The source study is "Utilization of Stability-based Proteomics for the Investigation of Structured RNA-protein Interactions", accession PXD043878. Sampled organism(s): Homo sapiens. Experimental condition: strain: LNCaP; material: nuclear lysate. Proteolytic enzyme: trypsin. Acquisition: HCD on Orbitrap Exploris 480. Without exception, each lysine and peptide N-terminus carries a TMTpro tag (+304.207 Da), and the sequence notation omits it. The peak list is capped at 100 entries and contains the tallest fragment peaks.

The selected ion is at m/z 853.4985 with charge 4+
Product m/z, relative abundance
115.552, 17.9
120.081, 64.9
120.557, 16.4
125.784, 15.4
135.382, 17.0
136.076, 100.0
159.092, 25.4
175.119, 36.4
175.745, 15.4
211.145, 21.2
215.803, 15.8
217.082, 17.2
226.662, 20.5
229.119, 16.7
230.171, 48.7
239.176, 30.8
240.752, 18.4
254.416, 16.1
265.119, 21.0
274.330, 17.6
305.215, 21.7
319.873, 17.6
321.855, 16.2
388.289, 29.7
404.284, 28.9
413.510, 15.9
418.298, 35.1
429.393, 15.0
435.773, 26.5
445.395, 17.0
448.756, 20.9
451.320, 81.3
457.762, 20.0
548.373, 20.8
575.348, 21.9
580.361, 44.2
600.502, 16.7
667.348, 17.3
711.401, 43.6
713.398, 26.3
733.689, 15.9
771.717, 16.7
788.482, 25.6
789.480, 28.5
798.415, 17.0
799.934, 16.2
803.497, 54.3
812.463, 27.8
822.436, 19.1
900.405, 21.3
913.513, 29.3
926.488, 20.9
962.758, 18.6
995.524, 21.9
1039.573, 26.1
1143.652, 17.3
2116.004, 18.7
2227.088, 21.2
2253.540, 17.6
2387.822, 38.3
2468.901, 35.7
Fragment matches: 451.32 = y1 | 580.36 = y2 | 711.40 = y3 | 926.49 = y5 | 1039.57 = y6 | 404.28 = b1 | 575.35 = b3 | 789.48 = b5 | 803.50 = b10^2+ | 822.44 = y4-17 | 305.22 = tag ion
Match: VGNLTVVGKEPESILQVLSQMEK
Confidence in the match: 0.90
Molecular formula: C133[13C]21H263N31[15N]6O45S; Theoretical neutral mass: 3409.9676 Da; Precursor mass error: -0.8 ppm; Share of listed intensity explained: 24%; Cleavages seen: 9 of 22; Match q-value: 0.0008; From protein: Aspartate aminotransferase, cytoplasmic (GOT1, P17174); Position in protein: 268-290; Species: Homo sapiens; Precursor neutral mass: 3409.965 Da